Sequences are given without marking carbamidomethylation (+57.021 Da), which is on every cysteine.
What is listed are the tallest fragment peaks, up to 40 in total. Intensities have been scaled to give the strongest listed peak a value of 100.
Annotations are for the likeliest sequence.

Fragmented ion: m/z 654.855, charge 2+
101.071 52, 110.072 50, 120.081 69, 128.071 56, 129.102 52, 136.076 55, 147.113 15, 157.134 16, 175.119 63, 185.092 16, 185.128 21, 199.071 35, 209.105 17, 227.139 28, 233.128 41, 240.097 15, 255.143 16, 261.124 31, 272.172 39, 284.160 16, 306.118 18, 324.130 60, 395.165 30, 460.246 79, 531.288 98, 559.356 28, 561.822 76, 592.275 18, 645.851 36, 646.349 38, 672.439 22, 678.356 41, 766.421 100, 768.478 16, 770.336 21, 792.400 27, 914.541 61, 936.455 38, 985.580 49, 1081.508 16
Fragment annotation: 175.119 (y(1)), 559.356 (y(5)), 672.439 (y(6)), 914.541 (y(8)), 985.580 (y(9)), 561.822 (y(10)^2), 324.130 (b(3)), 395.165 (b(4)), 306.118 (b(3)-H2O), 645.851 (p-H2O^2), 101.071 (imm. Q), 110.072 (imm. H), 646.349 (p-H2O^2 13C)
Top hit: ADHANQLVATIR
Estimated confidence: 0.99
Could also be: none
Chemical formula: C55H93N19O18
Share of listed intensity explained: 37%
Cleavages seen: 6 of 11
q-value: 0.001
Precursor neutral mass: 1307.695 Da
Termini: one end was not made by the enzyme
Stretches of unproven order: A1-D2, N5-Q6, V8-I11

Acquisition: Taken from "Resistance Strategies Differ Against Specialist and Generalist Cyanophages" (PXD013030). Recorded for this sample: organism: Synechococcus; treatment: cyanophage infection. The proteins had been digested by trypsin. Note that the data were acquired on Q Exactive with HCD fragmentation.